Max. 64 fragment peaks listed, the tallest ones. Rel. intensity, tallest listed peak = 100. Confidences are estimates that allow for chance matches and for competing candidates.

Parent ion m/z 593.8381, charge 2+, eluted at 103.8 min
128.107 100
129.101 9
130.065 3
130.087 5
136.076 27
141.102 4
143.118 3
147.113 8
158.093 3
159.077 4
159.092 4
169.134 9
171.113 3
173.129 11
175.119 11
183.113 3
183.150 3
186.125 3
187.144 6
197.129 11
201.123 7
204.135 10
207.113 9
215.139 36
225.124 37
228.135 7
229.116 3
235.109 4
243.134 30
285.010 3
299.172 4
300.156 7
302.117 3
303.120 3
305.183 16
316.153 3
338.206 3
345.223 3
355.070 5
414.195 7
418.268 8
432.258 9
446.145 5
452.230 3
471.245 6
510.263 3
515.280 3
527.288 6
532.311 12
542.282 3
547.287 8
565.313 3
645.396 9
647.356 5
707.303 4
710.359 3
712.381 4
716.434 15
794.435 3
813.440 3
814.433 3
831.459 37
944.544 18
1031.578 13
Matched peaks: 128.107: a1 | 225.124: b2-H2O | 831.459: y8 | 215.139: a2 | 243.134: b2 | 944.544: y9 | 305.183: y3 | 716.434: y7 | 1031.578: y10 | 532.311: y5 | 173.129: int SI-CO | 204.135: y2 | 129.101: y1-H2O | 645.396: y6 | 147.113: y1 | 418.268: y4 | 228.135: int LN | 201.123: int SI | 300.156: int IDA | 471.245: b4 | 130.087: y1-NH3 | 299.172: int ALN | 159.077: int TG | 183.113: int SI-H2O | 542.282: b5 | 316.153: int SID | 338.206: b3-H2O | 814.433: y8-NH3 | 186.125: y2-H2O | 515.280: y5-NH3
Match: [Acetyl]-LSIDALNLTGK - 0.90
Formula: C52H91N13O18
Monoisotopic mass: 1185.6605 Da
Precursor error: +1.0 ppm
Share of listed intensity explained: 70%
Bonds covered: 10 of 10
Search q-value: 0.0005
Neutral mass: 1185.662 Da
Residues the ladder does not order: none

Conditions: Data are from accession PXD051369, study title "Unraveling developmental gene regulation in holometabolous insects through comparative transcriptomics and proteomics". The sample was prepared from Bombyx mori. Recorded for this sample: material: whole animal; time: egg, freshly laid (white); stage: egg. Proteins were subjected to digestion with trypsin. MS instrument: Orbitrap Exploris 480 | fragmentation: HCD.